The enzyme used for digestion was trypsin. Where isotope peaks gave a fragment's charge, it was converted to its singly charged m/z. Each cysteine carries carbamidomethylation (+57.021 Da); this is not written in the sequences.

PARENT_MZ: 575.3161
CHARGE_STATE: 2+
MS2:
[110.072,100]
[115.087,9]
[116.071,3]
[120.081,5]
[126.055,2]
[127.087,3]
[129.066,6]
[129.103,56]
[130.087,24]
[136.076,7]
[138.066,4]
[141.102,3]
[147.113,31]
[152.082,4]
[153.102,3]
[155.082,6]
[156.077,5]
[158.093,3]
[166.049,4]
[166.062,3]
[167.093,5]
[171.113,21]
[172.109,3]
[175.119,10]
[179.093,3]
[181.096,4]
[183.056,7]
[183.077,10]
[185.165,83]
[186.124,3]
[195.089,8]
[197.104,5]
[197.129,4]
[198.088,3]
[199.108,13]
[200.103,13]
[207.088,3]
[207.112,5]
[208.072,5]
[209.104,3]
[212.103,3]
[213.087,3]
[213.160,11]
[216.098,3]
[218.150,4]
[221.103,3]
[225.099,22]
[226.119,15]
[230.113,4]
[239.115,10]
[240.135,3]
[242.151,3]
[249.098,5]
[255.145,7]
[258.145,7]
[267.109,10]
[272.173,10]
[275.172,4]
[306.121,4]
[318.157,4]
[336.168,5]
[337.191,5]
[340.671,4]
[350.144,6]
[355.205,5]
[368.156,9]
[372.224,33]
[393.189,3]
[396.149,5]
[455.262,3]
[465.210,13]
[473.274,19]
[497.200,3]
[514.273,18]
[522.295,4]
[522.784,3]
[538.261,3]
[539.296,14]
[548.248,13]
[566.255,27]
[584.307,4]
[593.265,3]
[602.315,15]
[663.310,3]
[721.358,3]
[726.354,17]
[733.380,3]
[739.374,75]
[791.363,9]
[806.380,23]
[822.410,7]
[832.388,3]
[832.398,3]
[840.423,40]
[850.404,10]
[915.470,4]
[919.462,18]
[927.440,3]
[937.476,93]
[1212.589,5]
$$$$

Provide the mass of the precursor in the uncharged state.
1148.618 Da, the result of (m/z minus 1.00728) times 2.

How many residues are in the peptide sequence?
10 residues in total.

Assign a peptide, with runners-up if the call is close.
LVPTHETPQK, 0.99

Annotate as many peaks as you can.
mz,ion
147.113,y1
275.172,y2
372.224,y3
473.274,y4
602.315,y5
739.374,y6
840.423,y7
937.476,y8
213.160,b2
129.103,y1-H2O
130.087,y1-NH3
258.145,y2-NH3
455.262,y4-H2O
584.307,y5-H2O
721.358,y6-H2O
822.410,y7-H2O
919.462,y8-H2O
185.165,a2
171.113,internal PT-CO
181.096,internal PT-H2O
197.129,internal VP
199.108,internal PT
221.103,internal TH-H2O
226.119,internal PQ
239.115,internal TH
249.098,internal HE-H2O
267.109,internal HE
318.157,internal PTH-H2O
336.168,internal PTH
350.144,internal THE-H2O
368.156,internal THE
465.210,internal PTHE
566.255,internal PTHET
663.310,internal PTHETP
110.072,H immonium

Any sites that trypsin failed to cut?
No site was missed.

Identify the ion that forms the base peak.
The ion H immonium gives the peak at m/z 110.072; it corresponds to the immonium ion of histidine.

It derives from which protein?
SFRICE_029893 (SFRICE_029893, A0A2H1WSE2, Spodoptera frugiperda), residues 537 to 546 (shared; other genes: 1).